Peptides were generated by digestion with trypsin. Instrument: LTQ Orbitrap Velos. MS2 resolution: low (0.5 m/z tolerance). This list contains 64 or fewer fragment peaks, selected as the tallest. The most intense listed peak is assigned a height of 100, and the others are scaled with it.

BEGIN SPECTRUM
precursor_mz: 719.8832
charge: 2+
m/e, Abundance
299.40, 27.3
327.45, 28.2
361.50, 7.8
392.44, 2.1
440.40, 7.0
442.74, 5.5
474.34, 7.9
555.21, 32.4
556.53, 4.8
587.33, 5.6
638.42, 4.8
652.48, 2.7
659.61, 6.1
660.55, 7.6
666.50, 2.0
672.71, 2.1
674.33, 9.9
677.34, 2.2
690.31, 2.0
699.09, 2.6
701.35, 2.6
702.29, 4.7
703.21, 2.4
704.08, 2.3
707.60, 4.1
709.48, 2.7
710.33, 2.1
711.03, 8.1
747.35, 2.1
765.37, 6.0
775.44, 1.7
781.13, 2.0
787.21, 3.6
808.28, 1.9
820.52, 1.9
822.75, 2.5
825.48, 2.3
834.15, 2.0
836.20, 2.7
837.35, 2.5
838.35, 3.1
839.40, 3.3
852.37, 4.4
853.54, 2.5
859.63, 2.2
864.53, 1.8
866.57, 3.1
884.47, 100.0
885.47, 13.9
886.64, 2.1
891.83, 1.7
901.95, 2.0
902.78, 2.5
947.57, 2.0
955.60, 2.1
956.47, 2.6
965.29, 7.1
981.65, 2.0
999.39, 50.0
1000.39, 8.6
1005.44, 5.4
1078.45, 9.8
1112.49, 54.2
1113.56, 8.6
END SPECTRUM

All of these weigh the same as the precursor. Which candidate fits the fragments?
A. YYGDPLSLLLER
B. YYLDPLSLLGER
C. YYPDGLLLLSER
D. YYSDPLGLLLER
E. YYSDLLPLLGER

Best fit: B

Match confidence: very high
Fragment assignments: 884.47 is y8, 1112.49 is y10, 999.39 is y9, 555.21 is b4, 327.45 is b2, 299.40 is a2, 885.47 is y8 M+1, 674.33 is y6, 1078.45 is b9, 1113.56 is y10 M+1, 1000.39 is y9 M+1, 711.03 is precursor-H2O++, 474.34 is y4, 765.37 is b6, 587.33 is y5, 852.37 is b7, 866.57 is y8-H2O, 853.54 is b7 M+1, 747.35 is b6-H2O